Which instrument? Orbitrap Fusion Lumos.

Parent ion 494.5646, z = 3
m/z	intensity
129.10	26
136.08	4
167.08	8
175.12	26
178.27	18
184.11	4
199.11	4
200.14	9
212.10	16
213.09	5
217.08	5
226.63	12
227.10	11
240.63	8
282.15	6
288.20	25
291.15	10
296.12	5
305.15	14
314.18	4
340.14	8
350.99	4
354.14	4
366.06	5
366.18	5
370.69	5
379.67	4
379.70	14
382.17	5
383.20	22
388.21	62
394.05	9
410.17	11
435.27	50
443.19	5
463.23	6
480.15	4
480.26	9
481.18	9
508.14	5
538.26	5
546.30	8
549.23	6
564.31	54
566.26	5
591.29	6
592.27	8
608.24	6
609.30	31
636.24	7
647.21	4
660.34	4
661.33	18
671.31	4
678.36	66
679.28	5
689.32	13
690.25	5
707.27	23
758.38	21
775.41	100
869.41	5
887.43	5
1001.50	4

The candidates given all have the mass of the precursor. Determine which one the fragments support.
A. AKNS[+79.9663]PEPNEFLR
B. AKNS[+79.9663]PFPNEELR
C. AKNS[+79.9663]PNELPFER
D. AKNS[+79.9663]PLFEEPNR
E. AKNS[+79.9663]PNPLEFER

Answer A: AKNS[+79.9663]PEPNEFLR. Matches (b and y ions) = 13 for A, 8 for B, 5 for C, 5 for D and 5 for E.

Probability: 0.99
Labelled peaks:
* 175.12 = y1
* 288.20 = y2
* 435.27 = y3
* 564.31 = y4
* 678.36 = y5
* 775.41 = y6
* 388.21 = y6²⁺
* 1001.50 = y8
* 200.14 = b2
* 314.18 = b3
* 481.18 = b4
* 707.27 = b6
* 354.14 = b6²⁺
* 546.30 = y4-H2O
* 660.34 = y5-H2O
* 661.33 = y5-NH3
* 758.38 = y6-NH3
* 379.70 = y6-NH3²⁺
* 887.43 = y7-NH3
* 383.20 = b4-H3PO4
* 480.26 = b5-H3PO4
* 240.63 = b5-H3PO4²⁺
* 609.30 = b6-H3PO4
* 690.25 = b6-NH3
* 305.15 = b6-H3PO4²⁺
* 679.28 = a6
* 184.11 = int PN-CO
* 199.11 = int PE-CO
* 212.10 = int PN
* 227.10 = int PE
* 508.14 = int NS[+79.9663]PE